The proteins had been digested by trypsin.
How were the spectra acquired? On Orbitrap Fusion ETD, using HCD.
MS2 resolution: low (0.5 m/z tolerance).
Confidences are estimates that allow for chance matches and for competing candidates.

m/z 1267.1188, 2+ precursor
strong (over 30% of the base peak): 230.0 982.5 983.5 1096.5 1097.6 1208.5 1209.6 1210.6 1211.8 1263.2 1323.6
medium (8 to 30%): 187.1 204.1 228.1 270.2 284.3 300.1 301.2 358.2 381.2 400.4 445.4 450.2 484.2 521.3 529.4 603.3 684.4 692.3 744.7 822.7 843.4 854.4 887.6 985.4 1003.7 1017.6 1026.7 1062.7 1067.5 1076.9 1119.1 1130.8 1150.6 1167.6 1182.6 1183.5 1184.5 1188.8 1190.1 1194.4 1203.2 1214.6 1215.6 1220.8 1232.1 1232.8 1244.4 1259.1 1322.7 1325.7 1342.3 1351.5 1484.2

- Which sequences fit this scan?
  - TQAVEYFGEWILNPSNYAFQR (90%)

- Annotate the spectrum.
  b2 = 230.0, b3-NH3 = 284.3, b3 = 301.2, b4 = 400.4, y3 = 450.2, y4 = 521.3, b5 = 529.4, y5 = 684.4, b6 = 692.3, y8 = 982.5, y8 isotope = 983.5, y17^2+ = 1067.5, y9 = 1096.5, y9 isotope = 1097.6, b10-NH3 = 1194.4, y10 = 1209.6, y10 isotope = 1210.6, y11 = 1322.7